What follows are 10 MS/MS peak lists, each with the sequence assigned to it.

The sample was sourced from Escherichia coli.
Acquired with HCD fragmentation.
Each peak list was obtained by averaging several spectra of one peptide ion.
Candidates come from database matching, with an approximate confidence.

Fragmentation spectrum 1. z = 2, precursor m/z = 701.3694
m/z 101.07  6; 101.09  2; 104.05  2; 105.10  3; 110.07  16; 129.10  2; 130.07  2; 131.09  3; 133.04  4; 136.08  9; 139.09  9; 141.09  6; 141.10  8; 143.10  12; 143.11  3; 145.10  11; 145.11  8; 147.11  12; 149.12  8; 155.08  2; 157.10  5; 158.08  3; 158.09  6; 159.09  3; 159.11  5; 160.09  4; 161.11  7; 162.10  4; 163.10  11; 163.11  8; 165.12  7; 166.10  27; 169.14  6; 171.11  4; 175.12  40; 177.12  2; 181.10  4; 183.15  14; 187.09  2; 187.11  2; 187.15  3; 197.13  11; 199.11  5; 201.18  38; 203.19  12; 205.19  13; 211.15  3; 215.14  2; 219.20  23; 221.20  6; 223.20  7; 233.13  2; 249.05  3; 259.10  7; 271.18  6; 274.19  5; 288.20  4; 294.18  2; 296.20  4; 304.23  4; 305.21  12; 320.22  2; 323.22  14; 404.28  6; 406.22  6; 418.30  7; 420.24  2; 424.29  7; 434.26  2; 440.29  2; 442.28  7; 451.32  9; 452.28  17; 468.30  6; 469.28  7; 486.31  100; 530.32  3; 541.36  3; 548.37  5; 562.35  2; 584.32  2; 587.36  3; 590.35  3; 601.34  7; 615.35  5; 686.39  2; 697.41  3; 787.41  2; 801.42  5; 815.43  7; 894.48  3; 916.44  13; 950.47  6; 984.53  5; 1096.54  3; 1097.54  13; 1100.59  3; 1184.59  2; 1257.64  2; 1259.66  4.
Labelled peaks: 486.31 y4, 175.12 y1, 452.28 b1, 916.44 b5, 305.21 cleaved tag, 136.08 imm. Y, 469.28 y4-NH3, 601.34 y5, 424.29 a1, 950.47 y8, 271.18 y2-NH3, 158.09 y1-NH3, 468.30 y4-H2O, 615.35 b2, 801.42 b4, 288.20 y2, 587.36 a2, 1096.54 b7-H2O, 787.41 y7, 686.39 b3
Proposed sequence: [iTRAQ8plex]-FYADDPTIR
How sure: very high, 99%

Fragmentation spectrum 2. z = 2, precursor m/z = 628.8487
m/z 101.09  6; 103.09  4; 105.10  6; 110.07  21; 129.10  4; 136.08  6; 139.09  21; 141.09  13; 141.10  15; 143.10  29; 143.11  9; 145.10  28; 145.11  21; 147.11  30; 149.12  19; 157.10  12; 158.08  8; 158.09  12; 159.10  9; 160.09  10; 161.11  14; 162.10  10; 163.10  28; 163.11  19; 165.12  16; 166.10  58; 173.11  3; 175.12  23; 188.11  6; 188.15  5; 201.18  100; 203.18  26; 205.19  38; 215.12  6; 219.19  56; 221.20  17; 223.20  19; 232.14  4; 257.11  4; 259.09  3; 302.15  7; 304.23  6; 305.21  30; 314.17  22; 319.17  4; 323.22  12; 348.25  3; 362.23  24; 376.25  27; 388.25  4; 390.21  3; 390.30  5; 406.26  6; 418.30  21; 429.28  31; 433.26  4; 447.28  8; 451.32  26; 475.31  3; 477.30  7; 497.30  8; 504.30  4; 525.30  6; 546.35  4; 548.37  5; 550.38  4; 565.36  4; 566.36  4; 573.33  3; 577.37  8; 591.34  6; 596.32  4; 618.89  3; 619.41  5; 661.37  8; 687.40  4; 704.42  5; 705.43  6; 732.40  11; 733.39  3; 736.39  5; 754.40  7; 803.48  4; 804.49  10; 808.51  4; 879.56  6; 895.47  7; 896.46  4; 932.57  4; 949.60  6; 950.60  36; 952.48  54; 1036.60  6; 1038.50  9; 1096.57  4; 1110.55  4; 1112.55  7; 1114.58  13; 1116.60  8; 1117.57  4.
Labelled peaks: 305.21 cleaved tag, 362.23 b1, 175.12 y1, 158.09 y1-NH3, 732.40 y8, 661.37 y7, 497.30 a2, 302.15 y3-NH3, 895.47 y9, 754.40 b5, 525.30 b2, 215.12 y2-NH3, 136.08 imm. Y, 736.39 b5-H2O, 596.32 b3, 319.17 y3, 232.14 y2, 896.46 y9+i, 733.39 y8+i, 390.21 y4
Proposed sequence: [iTRAQ8plex]-GYAGTLASGR
How sure: high, 90%

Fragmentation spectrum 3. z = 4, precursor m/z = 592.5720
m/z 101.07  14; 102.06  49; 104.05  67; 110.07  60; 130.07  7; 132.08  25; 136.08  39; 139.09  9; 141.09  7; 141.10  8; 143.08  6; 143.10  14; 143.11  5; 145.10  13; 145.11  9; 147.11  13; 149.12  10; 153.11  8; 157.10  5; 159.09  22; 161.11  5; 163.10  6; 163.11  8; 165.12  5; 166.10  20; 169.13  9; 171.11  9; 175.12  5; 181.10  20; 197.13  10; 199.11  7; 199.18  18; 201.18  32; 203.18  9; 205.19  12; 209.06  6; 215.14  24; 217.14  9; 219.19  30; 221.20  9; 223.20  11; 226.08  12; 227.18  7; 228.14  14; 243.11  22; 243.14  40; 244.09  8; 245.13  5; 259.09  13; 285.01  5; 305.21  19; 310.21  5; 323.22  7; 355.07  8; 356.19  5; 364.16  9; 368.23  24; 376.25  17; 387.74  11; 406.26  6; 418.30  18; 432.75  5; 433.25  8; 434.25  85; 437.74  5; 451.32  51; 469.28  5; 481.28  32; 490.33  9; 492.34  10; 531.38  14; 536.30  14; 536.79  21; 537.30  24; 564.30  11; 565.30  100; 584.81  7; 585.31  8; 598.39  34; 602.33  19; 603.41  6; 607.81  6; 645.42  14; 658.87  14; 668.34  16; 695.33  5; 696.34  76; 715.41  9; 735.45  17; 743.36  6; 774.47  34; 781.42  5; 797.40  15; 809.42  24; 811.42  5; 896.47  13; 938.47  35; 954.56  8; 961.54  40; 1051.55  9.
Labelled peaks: 565.30 b2, 434.25 b1, 696.34 b3, 104.05 imm. M, 110.07 imm. H, 451.32 y1, 102.06 imm. E, 961.54 y5, 243.14 internal LE, 938.47 b5, 598.39 y2, 481.28 y5²⁺, 537.30 a2, 215.14 internal LE-CO, 368.23 y3²⁺, 809.42 b4, 243.11 internal NQ, 536.79 y6-NH3²⁺, 305.21 cleaved tag, 602.33 y7²⁺, 199.18 internal LI-CO, 735.45 y3, 668.34 a3, 228.14 internal IN, 101.07 imm. Q, 536.30 y6-H2O²⁺, 658.87 y8²⁺, 217.14 internal ML-CO, 1051.55 b6, 364.16 internal PEH, 715.41 y9²⁺, 227.18 internal LI, 406.26 a1, 781.42 a4, 245.13 internal ML, 356.19 internal INQ, 469.28 internal LINQ, 432.75 y4²⁺
Proposed sequence: [iTRAQ8plex]-EMMLELINQPEHFK[iTRAQ8plex]
How sure: very high, 99%

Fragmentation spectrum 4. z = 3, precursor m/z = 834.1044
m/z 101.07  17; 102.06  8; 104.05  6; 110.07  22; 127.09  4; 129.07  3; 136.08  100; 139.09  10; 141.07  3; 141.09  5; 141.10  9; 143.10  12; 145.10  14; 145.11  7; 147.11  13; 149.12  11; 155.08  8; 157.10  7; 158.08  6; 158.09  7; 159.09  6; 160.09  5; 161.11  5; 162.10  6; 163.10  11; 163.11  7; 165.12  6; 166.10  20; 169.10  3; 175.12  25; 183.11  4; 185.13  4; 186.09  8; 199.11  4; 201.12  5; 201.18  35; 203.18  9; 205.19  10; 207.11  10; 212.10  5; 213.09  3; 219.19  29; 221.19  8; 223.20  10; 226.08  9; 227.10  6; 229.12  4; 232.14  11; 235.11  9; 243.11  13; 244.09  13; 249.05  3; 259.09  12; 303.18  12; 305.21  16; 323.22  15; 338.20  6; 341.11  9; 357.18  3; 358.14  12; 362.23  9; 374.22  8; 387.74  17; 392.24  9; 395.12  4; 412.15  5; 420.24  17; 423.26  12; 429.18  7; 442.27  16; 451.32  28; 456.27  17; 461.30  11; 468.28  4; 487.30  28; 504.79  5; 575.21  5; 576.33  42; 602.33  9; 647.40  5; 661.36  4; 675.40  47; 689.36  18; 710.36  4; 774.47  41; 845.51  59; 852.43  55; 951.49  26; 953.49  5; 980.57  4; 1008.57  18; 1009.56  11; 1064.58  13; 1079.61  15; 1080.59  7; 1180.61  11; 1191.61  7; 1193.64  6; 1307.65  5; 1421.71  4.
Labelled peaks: 136.08 imm. Y, 845.51 b6, 852.43 y8, 675.40 b4, 576.33 b3, 774.47 b5, 487.30 y5, 951.49 y9, 175.12 y1, 689.36 y7, 1008.57 b7, 101.07 imm. Q, 305.21 cleaved tag, 1079.61 b8, 244.09 internal QD, 243.11 internal NQ, 1064.58 y10, 358.14 internal NQD, 303.18 y3, 232.14 y2, 1009.56 b7+i, 461.30 b2, 207.11 internal AY-CO, 362.23 b1, 602.33 y6, 235.11 internal AY, 374.22 y4, 186.09 internal AN, 429.18 internal ANQD, 1080.59 b8+i, 158.09 y1-NH3, 201.12 internal DL-CO, 1307.65 y12, 647.40 a4, 980.57 a7, 1421.71 y13, 229.12 internal DL, 185.13 internal LA, 129.07 internal AG, 357.18 internal QDL
Proposed sequence: [iTRAQ8plex]-GVDVVAYANQDLVYSDLAAGR
How sure: very high, 99%

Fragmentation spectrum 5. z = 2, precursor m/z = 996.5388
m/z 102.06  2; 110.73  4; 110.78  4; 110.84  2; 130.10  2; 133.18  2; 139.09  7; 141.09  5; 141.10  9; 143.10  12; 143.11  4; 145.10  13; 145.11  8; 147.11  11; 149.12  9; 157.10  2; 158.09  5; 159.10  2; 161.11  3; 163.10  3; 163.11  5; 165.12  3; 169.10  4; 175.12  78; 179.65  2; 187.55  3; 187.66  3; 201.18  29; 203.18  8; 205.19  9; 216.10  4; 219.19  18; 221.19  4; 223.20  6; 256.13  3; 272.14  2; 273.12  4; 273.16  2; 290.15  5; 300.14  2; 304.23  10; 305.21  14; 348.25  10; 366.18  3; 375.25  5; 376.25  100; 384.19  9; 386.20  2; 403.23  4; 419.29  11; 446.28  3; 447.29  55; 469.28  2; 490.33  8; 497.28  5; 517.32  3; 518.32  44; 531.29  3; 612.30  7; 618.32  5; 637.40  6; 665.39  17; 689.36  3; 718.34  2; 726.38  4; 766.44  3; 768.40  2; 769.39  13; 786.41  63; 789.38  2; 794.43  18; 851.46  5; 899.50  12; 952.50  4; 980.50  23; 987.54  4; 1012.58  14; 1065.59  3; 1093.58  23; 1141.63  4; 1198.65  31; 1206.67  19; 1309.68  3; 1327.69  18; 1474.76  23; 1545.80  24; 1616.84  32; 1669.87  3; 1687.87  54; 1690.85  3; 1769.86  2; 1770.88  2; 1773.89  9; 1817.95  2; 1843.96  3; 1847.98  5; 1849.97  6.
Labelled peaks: 376.25 b1, 175.12 y1, 786.41 y7, 447.29 b2, 518.32 b3, 1616.84 y15, 1198.65 y11, 1545.80 y14, 1093.58 b8, 1474.76 y13, 980.50 b7, 1206.67 b9, 794.43 b5, 1327.69 y12, 665.39 b4, 305.21 cleaved tag, 1012.58 y9, 769.39 y7-NH3, 899.50 y8, 419.29 a2, 348.25 a1, 141.10 internal PA-CO, 384.19 internal PASQ, 490.33 a3, 612.30 internal PASQID, 637.40 a4, 851.46 b6, 497.28 internal PASQI, 618.32 y5, 290.15 y2, 158.09 y1-NH3, 1141.63 y10, 216.10 internal SQ, 169.10 internal PA, 952.50 a7, 403.23 y3, 987.54 precursor-H2O²⁺, 273.12 y2-NH3, 689.36 y6, 1309.68 y12-H2O, 531.29 y4, 766.44 a5, 256.13 internal PAS, 1065.59 a8, 768.40 y7-H2O, 386.20 y3-NH3, 1817.95 b15, 102.06 imm. E
Proposed sequence: [iTRAQ8plex]-AAAFEGELIPASQIDR
How sure: very high, 99%

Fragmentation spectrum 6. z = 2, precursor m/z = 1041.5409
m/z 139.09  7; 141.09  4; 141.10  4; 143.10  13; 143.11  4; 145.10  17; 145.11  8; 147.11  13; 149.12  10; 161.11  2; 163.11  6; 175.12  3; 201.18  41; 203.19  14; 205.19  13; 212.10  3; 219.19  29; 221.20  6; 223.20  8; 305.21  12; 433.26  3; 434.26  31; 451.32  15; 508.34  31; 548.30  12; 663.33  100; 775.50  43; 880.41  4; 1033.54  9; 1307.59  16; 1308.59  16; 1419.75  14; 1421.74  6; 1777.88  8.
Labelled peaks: 663.33 b3, 775.50 y5, 434.26 b1, 508.34 y2, 1308.59 b9+i, 1307.59 b9, 451.32 y1, 1419.75 y11, 548.30 b2, 305.21 cleaved tag, 212.10 internal NP
Proposed sequence: [iTRAQ8plex]-ENDPTNSMNPGIGK[iTRAQ8plex]
How sure: high, 90%

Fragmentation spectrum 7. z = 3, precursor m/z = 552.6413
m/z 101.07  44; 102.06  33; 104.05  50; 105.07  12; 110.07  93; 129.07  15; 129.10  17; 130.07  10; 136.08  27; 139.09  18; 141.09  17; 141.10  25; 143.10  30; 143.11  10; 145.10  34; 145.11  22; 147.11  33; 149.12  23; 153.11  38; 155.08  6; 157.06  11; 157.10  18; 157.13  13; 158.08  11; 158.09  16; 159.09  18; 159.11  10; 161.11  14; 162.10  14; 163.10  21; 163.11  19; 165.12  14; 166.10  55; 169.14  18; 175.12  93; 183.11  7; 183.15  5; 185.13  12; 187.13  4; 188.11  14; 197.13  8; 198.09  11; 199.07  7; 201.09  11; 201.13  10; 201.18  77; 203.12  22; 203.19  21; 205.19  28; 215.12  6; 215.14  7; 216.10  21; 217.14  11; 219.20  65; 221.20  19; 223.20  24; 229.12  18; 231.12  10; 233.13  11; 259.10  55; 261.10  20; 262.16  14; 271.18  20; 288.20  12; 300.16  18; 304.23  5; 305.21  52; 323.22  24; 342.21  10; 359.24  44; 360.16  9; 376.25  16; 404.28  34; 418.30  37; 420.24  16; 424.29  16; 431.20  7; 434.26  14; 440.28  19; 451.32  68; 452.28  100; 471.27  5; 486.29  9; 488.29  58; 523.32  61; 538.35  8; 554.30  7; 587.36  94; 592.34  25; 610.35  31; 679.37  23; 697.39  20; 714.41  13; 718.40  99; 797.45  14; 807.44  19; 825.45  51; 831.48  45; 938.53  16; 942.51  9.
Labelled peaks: 718.40 y6, 587.36 y5, 175.12 y1, 523.32 b2, 488.29 y4, 305.21 cleaved tag, 825.45 b5, 104.05 imm. M, 831.48 y7, 101.07 imm. Q, 359.24 y3, 102.06 imm. E, 610.35 b3, 592.34 b3-H2O, 271.18 y2-NH3, 697.39 b4, 807.44 b5-H2O, 300.16 internal VEA, 424.29 a1, 938.53 b6, 158.09 y1-NH3, 797.45 a5, 288.20 y2, 342.21 y3-NH3, 942.51 y8-NH3, 360.16 internal MVE, 431.20 internal MVEA
Proposed sequence: [iTRAQ8plex]-FASSQLMVEAIR
How sure: very high, 99%

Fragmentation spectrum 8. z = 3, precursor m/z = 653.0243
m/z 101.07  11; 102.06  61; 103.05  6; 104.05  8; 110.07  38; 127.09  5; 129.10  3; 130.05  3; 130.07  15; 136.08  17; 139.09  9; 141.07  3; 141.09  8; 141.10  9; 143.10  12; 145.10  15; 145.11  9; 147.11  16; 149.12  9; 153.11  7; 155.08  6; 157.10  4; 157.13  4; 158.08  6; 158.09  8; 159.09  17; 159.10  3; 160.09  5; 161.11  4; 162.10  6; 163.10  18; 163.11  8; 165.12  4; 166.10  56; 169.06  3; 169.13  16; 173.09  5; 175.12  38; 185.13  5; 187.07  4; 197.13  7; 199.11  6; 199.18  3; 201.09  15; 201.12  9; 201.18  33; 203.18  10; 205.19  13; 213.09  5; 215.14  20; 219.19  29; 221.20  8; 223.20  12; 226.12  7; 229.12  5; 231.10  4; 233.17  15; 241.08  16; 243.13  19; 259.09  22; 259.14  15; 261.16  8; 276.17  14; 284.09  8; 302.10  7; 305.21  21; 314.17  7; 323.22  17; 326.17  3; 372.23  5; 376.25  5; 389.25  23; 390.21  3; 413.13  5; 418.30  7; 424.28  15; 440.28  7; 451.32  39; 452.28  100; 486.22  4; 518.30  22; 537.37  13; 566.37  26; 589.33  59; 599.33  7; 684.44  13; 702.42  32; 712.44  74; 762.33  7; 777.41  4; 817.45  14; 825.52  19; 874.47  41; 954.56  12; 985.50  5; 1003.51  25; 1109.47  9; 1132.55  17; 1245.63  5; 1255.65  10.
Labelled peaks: 452.28 b1, 712.44 b3, 102.06 imm. E, 589.33 y5, 874.47 y8, 175.12 y1, 702.42 y6, 1003.51 y9, 389.25 y3, 518.30 y4, 305.21 cleaved tag, 825.52 b4, 1132.55 y10, 424.28 a1, 259.14 y2-NH3, 817.45 y7, 276.17 y2, 684.44 a3, 537.37 a2, 954.56 b5, 1255.65 b8, 158.09 y1-NH3, 284.09 internal EGD-H2O, 314.17 internal IAE, 302.10 internal EGD, 1245.63 y11, 985.50 y9-H2O, 372.23 y3-NH3, 390.21 internal FLE
Proposed sequence: [iTRAQ8plex]-FIFLEEGDIAEITR
How sure: very high, 99%

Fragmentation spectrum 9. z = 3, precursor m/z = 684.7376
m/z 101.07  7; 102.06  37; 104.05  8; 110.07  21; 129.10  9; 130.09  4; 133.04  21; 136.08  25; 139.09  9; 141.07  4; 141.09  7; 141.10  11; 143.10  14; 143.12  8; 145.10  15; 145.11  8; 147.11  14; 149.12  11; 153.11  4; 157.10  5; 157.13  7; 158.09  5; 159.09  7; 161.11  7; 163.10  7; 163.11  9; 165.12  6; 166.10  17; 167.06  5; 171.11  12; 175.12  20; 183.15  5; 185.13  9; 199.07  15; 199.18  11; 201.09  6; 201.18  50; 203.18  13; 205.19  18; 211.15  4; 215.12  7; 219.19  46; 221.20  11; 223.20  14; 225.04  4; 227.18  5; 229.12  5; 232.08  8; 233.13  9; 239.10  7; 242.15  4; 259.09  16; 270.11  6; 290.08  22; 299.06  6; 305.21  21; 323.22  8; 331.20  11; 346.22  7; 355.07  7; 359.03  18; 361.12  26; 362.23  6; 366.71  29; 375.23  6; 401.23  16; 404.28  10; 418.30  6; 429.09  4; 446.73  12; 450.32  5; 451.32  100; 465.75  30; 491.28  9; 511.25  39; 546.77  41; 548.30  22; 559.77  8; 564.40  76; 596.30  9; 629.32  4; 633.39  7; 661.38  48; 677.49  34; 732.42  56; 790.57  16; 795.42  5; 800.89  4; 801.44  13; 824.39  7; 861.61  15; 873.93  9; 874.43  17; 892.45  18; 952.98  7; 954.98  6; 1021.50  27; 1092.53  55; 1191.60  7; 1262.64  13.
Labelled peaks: 451.32 y1, 564.40 y2, 732.42 b5, 1092.53 b8, 661.38 b4, 102.06 imm. E, 677.49 y3, 1021.50 b7, 361.12 internal AC[Carbamidomethyl]E, 548.30 b3, 305.21 cleaved tag, 133.04 imm. C(cam), 892.45 b6, 790.57 y4, 861.61 y5, 1262.64 b10, 491.28 b2, 633.39 a4, 1191.60 b9, 362.23 b1, 242.15 internal GIA
Proposed sequence: [iTRAQ8plex]-GEGIAC[Carbamidomethyl]EAVALLIK[iTRAQ8plex]
How sure: very high, 99%

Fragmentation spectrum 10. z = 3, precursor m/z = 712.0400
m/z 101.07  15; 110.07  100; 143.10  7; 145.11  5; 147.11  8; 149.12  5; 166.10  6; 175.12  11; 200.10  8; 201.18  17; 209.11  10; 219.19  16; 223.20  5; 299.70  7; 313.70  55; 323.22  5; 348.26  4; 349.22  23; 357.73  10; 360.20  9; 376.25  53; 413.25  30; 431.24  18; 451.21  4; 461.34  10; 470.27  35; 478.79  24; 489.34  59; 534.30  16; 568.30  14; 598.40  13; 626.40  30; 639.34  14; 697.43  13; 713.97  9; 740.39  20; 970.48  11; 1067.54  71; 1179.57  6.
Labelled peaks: 110.07 imm. H, 1067.54 y10, 489.34 b2, 313.70 b3²⁺, 376.25 b1, 470.27 b6²⁺, 626.40 b3, 413.25 b5²⁺, 349.22 b4²⁺, 740.39 y7, 431.24 y4, 534.30 b7²⁺, 101.07 imm. Q, 568.30 y5, 639.34 y6, 598.40 a3, 697.43 b4, 175.12 y1, 970.48 y9, 209.11 internal HA, 461.34 a2, 360.20 y3, 200.10 internal AQ, 348.26 a1, 451.21 internal HAQN
Proposed sequence: [iTRAQ8plex]-ALHAQNQPTETAHAGQR
How sure: very high, 99%